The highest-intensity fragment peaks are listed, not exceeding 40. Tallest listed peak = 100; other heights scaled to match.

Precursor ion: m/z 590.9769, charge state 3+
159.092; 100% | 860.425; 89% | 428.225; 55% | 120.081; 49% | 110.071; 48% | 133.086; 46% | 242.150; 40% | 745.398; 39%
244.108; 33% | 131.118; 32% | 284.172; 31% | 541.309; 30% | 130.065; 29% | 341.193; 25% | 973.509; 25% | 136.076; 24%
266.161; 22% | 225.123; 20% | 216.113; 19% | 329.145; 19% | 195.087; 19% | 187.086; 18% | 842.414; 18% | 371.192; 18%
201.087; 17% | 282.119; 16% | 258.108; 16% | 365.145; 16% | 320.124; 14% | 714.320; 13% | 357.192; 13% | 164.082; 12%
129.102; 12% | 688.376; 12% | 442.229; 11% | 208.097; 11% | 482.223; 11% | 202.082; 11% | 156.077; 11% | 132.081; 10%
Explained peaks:
y2+ 284.172
y3+ 341.193
y4+ 428.225
y5+ 541.309
y6+ 688.376
y7+ 745.398
y8+ 860.425
y9+ 973.509
b2+ 242.150
b3+ 371.192
b4+ 442.229
y1-H2O+ 129.102
y2-H2O+ 266.161
y8-H2O+ 842.414
b2-NH3+ 225.123
internal-GH 195.087
internal-EA 201.087
internal-GW-CO 216.113
internal-GW 244.108
internal-QE 258.108
internal-SGH 282.119
internal-N[+0.9840]GF 320.124
internal-QEA 329.145
internal-LGW 357.192
imm. H 110.071
imm. F 120.081
imm. W 159.092
Rank 1: LQEALGWLN[+0.9840]GFLSGHK, 99%
Molecular formula: C82H123N21O23
Bond coverage: 11 of 15
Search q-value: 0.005
Organism: Scylla paramamosain
Precursor neutral mass: 1769.909 Da
Order taken from the database: L1-Q2, L5-W7, H15-K16

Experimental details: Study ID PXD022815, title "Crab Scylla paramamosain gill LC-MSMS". Species: Scylla paramamosain. Peptides were generated by digestion with trypsin. MS instrument: Orbitrap Fusion Lumos | fragmentation: HCD.